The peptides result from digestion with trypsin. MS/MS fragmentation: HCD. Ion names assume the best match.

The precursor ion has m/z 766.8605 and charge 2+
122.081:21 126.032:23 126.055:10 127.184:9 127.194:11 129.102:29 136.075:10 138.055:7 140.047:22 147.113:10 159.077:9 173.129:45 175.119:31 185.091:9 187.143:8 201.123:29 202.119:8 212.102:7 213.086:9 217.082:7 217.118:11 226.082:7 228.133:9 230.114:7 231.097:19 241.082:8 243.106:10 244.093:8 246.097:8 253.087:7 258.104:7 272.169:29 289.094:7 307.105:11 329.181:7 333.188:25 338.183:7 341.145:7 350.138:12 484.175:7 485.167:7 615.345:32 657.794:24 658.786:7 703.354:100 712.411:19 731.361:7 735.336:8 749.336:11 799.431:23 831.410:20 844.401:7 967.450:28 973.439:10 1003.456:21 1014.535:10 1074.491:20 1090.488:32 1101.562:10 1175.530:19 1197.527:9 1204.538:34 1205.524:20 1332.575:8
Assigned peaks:
* 175.12 = y1 +R
* 333.19 = y3 +GT
* 703.35 = y6 +PC[+57.0215]L
* 831.41 = y7 +Q
* 1003.46 = y9 +GD
* 1090.49 = y10 +S
* 1204.54 = y11 +N
* 1332.58 = y12 +Q
* 201.12 = b2 +TV
* 329.18 = b3 +Q
* 657.79 = y12-H2O 2+
* 173.13 = a2
* 341.15 = int(DQP)
Leading candidate: TVQNSGDQPC[+57.0215]LGTR (confidence 0.99)
Molecular formula: C60H101N21O24S | Calculated mass: 1531.7049 Da | Intensity explained: 38% | Cleavages seen: 8 of 13 | Precursor neutral mass: 1531.706 Da | Residues the ladder does not order: T1-V2, G6-D7, P9-L11, G12-T13